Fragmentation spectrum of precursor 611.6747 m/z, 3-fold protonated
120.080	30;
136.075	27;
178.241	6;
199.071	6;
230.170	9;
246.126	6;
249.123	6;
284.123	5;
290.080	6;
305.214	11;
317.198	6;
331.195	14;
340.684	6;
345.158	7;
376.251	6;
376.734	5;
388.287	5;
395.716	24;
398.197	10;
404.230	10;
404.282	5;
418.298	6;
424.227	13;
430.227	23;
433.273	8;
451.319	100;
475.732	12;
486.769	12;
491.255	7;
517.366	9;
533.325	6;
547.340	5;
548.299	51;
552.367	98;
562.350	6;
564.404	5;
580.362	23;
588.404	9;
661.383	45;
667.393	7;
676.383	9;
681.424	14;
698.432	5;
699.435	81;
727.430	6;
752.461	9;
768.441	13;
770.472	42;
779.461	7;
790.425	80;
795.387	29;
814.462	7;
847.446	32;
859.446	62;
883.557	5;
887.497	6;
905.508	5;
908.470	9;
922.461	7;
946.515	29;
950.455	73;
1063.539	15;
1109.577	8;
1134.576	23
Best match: [+304.2071]-QDLEC[+57.0215]LAFTK[+304.2071]
Probability: 99%
Mods: a TMTpro tag on the N-terminus, carbamidomethylation on C5 and a TMTpro tag on K10 | Calculated mass: 1831.9999 Da | Mass error: +1.3 ppm | Share of listed intensity explained: 58% | Bonds covered: 9 of 9 | Protein match: HAUS augmin-like complex subunit 6 (HAUS6, Q7Z4H7) | Location: 695-704 | Observed mass: 1832.002 Da | Residues the ladder does not order: none
Fragment ions: 451.319: y(1), 552.367: y(2), 699.435: y(3), 770.472: y(4), 883.557: y(5), 433.273: b(1), 548.299: b(2), 661.383: b(3), 790.425: b(4), 950.455: b(5), 1063.539: b(6), 1134.576: b(7), 681.424: y(3)-H2O, 752.461: y(4)-H2O, 376.734: y(4)-H2O++, 922.461: a(5), 249.123: FT internal, 290.080: EC[+57.0215] internal, 345.158: C[+57.0215]LA internal, 120.080: imm. F, 305.214: whole tag

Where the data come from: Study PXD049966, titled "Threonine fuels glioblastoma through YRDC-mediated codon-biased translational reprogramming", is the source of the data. The sample was taken from Homo sapiens. Sample details: strain: GSC456; material: glioblastoma stem cells; health: glioblastoma; fraction: 04. Protease: trypsin. Tandem mass spectra were obtained on Orbitrap Fusion Lumos by means of HCD fragmentation.